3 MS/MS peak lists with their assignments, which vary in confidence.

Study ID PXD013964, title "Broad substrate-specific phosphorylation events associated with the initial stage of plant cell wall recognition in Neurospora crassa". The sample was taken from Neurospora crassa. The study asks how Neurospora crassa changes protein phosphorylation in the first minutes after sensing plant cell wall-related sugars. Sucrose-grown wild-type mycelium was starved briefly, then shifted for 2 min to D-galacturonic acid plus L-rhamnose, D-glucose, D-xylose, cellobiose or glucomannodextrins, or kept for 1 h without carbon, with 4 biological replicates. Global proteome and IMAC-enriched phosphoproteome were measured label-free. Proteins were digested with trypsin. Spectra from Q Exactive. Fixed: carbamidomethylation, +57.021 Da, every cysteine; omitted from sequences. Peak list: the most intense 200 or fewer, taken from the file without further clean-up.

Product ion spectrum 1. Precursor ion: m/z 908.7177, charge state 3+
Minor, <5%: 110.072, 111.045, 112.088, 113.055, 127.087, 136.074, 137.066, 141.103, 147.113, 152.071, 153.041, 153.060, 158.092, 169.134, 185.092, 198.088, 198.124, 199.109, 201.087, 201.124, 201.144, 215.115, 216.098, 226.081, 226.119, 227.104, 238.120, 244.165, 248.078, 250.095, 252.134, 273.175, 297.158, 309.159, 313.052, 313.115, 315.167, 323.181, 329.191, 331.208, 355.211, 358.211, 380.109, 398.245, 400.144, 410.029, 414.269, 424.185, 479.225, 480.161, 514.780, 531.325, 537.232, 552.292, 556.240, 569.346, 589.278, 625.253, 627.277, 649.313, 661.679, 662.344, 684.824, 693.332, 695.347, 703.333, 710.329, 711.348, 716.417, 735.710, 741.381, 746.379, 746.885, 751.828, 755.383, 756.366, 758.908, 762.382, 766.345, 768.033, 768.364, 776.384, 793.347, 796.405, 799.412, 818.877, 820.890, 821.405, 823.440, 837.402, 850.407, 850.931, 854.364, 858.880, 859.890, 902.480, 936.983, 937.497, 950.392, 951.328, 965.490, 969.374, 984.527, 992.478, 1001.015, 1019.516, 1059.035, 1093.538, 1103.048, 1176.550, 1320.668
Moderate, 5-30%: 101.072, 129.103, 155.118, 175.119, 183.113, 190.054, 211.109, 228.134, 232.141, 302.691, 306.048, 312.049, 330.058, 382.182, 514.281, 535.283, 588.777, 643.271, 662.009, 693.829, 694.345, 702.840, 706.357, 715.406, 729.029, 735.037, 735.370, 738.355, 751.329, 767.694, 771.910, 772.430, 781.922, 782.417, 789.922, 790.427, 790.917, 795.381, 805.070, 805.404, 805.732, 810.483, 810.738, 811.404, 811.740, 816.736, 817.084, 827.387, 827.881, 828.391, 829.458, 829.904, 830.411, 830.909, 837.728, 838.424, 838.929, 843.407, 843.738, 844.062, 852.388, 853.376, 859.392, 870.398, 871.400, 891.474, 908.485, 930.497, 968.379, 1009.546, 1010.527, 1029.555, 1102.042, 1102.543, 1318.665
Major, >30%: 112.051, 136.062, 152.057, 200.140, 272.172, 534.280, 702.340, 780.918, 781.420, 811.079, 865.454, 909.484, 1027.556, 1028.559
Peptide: NLS(ph)DQSKDPS(ph)RAGT(ph)PTGGPSTVVGR [0.70]; else NLSDQS(ph)KDPS(ph)RAGT(ph)PTGGPSTVVGR [0.15]; else other [0.15]
These differ only in where the modification sits.
Assignments (first sequence): 101.072 imm Q; 112.088 imm R-NH3; 158.092 y1-NH3+; 175.119 y1+; 198.088 internal TGG-H2O; 200.140 a2+; 201.144 a2+ isotope; 211.109 b2-NH3+; 215.115 y2-NH3+; 216.098 internal TGG; 228.134 b2+; 232.141 y2+; 297.158 b3-H3PO4+; 331.208 y3+; 358.211 y7++; 514.281 y11++; 514.780 y11++ isotope; 531.325 y5+; 627.277 b6-H3PO4+; 715.406 y7+; 738.355 y15-NH3++; 772.430 y8+; 829.458 y9+; 829.904 y17-H3PO4++; 830.411 y17-H3PO4++ isotope; 830.909 y17-H3PO4++ 2nd isotope; 870.398 b8-H3PO4+; 871.400 b8-H3PO4+ isotope; 930.497 y10+; 968.379 b8+; 969.374 b8+ isotope; 1009.546 y11-H2O+; 1010.527 y11-NH3+; 1027.556 y11+; 1028.559 y11+ isotope; 1029.555 y11+ 2nd isotope

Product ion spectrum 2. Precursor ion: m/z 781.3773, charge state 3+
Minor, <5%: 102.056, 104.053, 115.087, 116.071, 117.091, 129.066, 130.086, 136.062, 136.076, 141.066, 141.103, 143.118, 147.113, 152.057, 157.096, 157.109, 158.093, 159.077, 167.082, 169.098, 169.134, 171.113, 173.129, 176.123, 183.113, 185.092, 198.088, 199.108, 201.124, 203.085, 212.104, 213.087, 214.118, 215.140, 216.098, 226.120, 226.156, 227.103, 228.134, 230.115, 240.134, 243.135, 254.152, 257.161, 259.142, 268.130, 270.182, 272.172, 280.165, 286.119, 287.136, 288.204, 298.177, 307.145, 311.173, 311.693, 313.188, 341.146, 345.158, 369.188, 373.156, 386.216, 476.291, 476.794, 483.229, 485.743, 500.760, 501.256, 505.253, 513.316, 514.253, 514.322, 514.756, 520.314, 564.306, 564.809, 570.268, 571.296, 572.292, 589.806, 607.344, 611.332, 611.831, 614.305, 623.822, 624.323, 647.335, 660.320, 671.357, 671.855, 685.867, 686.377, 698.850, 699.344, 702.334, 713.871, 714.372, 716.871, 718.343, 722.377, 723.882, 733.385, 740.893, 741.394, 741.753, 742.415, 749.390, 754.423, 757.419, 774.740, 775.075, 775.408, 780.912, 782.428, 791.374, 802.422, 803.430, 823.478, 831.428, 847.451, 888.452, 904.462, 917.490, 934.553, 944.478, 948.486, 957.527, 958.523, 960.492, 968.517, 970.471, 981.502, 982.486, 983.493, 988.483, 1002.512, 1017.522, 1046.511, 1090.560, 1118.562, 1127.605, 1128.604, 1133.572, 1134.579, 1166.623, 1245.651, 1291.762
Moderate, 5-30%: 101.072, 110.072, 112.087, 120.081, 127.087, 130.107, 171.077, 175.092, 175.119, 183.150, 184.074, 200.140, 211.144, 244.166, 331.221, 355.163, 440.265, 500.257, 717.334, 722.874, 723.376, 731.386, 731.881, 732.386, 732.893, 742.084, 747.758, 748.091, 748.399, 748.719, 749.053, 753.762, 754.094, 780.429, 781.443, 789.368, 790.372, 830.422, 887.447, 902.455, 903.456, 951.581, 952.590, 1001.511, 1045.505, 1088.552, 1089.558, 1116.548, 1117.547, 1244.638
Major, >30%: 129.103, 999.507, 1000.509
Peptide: S(ph)RQESFLGTGAKPISMANPNR isolated at M+1 [0.90]; else SRQES(ph)FLGTGAKPISMANPNR isolated at M+1 [0.10]
These differ only in where the modification sits.
Assignments (first sequence): 101.072 imm Q; 102.056 imm E; 104.053 imm M; 112.087 imm R-NH3; 120.081 imm F; 157.109 y1-H2O+; 158.093 y1-NH3+; 175.119 y1+; 176.123 y1+ isotope; 198.088 internal GTG-H2O; 212.104 internal TGA-H2O; 216.098 internal GTG; 230.115 internal TGA; 257.161 internal GAK; 280.165 internal PIS-H2O; 287.136 internal GTGA; 298.177 internal PIS; 369.188 y3-NH3+; 386.216 y3+; 483.229 b4-H3PO4+; 500.257 y4+; 501.256 y4+ isotope; 564.306 y10++; 564.809 y10++ isotope; 570.268 b5-H3PO4+; 571.296 y5+; 671.357 b13-H3PO4++; 671.855 b13-H3PO4++ isotope; 698.850 y14-NH3++; 702.334 y6+; 717.334 b6-H3PO4+; 718.343 b6-H3PO4+ isotope; 789.368 y7+; 790.372 y7+ isotope; 791.374 y7+ 2nd isotope; 830.422 b7-H3PO4+; 831.428 b7-H3PO4+ isotope; 887.447 b8-H3PO4+; 888.452 b8-H3PO4+ isotope; 902.455 y8+; 903.456 y8+ isotope; 904.462 y8+ 2nd isotope; 981.502 y9-H2O+; 982.486 y9-NH3+; 983.493 y9-NH3+ isotope; 988.483 b9-H3PO4+; 999.507 y9+; 1000.509 y9+ isotope; 1001.511 y9+ 2nd isotope; 1002.512 y9+ 3rd isotope; 1045.505 b10-H3PO4+; 1046.511 b10-H3PO4+ isotope; 1116.548 b11-H3PO4+; 1117.547 b11-H3PO4+ isotope; 1127.605 y10+; 1128.604 y10+ isotope; 1244.638 b12-H3PO4+; 1245.651 b12-H3PO4+ isotope

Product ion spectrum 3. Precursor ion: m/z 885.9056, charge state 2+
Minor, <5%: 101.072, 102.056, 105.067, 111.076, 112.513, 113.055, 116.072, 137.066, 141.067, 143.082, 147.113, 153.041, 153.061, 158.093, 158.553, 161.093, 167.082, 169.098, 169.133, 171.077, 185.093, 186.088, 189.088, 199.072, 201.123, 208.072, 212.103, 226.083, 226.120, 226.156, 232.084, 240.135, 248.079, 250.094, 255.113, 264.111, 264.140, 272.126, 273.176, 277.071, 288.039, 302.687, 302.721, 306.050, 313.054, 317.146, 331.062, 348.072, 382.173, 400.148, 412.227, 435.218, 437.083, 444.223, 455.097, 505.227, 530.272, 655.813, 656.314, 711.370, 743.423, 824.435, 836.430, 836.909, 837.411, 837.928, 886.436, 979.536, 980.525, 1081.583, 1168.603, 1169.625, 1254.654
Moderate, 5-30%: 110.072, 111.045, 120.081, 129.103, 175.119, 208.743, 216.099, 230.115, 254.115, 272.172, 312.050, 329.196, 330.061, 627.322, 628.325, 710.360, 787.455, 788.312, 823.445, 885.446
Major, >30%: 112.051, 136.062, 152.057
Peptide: STTQSSTGVIT(ph)PSNGPR isolated at M+1 [0.90]
Assignments: 101.072 imm Q; 158.093 y1-NH3+; 161.093 a2+; 171.077 b2-H2O+; 175.119 y1+; 189.088 b2+; 272.126 b3-H2O+; 272.172 y2+; 273.176 y2+ isotope; 329.196 y3+; 412.227 y8-H3PO4++; 505.227 b5+; 530.272 y5+; 627.322 y6+; 628.325 y6+ isotope; 710.360 y7-H3PO4+; 711.370 y7-H3PO4+ isotope; 823.445 y8-H3PO4+; 836.430 p-H3PO4++; 979.536 y10-H3PO4+; 1254.654 y13-H3PO4+